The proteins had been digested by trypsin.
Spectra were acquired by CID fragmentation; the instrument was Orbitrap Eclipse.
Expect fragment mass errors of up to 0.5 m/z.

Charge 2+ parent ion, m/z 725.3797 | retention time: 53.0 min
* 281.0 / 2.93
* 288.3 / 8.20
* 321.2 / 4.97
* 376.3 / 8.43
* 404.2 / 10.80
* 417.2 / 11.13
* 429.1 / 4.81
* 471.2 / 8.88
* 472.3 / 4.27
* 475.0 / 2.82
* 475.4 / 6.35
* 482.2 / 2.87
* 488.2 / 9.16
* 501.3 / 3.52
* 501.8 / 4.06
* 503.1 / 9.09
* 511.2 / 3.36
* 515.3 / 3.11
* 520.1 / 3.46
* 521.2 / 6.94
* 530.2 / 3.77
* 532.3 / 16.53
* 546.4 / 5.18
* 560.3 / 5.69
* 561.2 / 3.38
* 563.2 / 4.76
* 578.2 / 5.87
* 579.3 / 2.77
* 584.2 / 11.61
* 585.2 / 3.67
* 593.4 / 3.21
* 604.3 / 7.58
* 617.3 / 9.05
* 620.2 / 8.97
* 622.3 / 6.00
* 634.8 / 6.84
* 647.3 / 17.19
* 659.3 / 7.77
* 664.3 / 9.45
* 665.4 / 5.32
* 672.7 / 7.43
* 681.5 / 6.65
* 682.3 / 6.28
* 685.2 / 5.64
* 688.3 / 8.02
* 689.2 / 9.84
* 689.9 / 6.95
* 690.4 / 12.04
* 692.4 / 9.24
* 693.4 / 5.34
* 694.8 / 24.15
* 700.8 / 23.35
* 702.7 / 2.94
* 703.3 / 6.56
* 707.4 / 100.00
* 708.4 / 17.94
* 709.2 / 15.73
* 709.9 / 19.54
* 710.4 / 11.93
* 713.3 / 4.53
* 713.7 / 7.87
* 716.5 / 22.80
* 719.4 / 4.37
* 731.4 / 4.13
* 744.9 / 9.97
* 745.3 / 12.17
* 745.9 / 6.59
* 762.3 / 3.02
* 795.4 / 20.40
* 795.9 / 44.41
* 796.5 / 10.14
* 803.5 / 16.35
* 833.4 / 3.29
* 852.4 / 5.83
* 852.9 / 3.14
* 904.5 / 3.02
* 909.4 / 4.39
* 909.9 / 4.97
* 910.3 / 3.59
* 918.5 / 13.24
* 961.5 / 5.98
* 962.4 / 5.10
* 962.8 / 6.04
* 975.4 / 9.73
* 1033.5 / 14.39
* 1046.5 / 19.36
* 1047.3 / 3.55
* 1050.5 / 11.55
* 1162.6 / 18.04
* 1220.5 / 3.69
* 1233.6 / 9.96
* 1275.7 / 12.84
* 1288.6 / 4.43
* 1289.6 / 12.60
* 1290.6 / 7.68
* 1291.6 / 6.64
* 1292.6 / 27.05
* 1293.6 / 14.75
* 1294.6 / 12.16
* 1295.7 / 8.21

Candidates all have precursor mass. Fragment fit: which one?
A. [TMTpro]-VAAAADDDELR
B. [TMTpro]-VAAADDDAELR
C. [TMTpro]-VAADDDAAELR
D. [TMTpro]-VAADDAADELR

Answer A: [TMTpro]-VAAAADDDELR.

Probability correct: 99%
Peak assignments: 716.5 (precursor-H2O²⁺), 1046.5 (y_10), 1162.6 (b_9), 647.3 (y_5), 532.3 (y_4), 803.5 (b_6), 1033.5 (b_8), 918.5 (b_7), 1275.7 (b_10), 745.3 (y_6-NH3), 417.2 (y_3 or y_7²⁺), 404.2 (b_1), 975.4 (y_9), 488.2 (y_9²⁺), 617.3 (b_4), 376.3 (a_1), 288.3 (y_2), 475.4 (b_2), 546.4 (b_3), 1047.3 (y_10 13C), 833.4 (y_7), 762.3 (y_6), 904.5 (y_8)